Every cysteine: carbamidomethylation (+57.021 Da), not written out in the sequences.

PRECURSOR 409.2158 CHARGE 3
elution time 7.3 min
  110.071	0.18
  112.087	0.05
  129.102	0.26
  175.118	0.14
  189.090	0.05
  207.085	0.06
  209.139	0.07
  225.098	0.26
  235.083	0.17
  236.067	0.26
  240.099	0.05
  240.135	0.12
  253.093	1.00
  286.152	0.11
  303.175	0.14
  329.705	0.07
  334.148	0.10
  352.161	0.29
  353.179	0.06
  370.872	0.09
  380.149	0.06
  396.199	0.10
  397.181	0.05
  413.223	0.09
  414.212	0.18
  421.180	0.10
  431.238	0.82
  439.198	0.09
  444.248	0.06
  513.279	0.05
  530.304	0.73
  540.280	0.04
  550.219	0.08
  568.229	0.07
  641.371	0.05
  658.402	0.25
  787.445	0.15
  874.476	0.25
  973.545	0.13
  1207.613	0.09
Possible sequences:
- DHVSEKVQQR: confident
PTMs: none | Molecular formula: C50H84N18O18 | Monoisotopic mass: 1224.6211 Da | Precursor error: +3.6 ppm | Bond coverage: 9 of 9 | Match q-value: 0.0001 | Protein match: Uncharacterized protein (U3KPB9) | Residues: 597-606 | Protein's organism: Oryctolagus cuniculus | Measured neutral mass: 1224.626 Da | Stretches of unproven order: none
Peak labels: H immonium 110.071 | R-17 immonium 112.087 | y1 175.118 | a2 225.098 | b2-18 235.083 | b2 253.093 | y2-17 286.152 | y2 303.175 | y5^2+ 329.705 | b3-18 334.148 | b3 352.161 | y9^3+ 370.872 | y3-18 413.223 | y3-17 414.212 | b4-18 421.180 | y3 431.238 | b4 439.198 | internal VSEK 444.248 | y4-17 513.279 | y4 530.304 | b5-18 550.219 | b5 568.229 | y5-17 641.371 | y5 658.402 | y6 787.445 | y7 874.476 | y8 973.545

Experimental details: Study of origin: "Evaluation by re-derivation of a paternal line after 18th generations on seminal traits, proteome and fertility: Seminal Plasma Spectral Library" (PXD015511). Origin (species): Oryctolagus cuniculus. Sample conditions: strain: paternal line R; material: seminal plasma; extract: 1D SDS-PAGE gel slices, in-gel trypsin digest. Protease used: trypsin. The peptides were measured on TripleTOF 5600.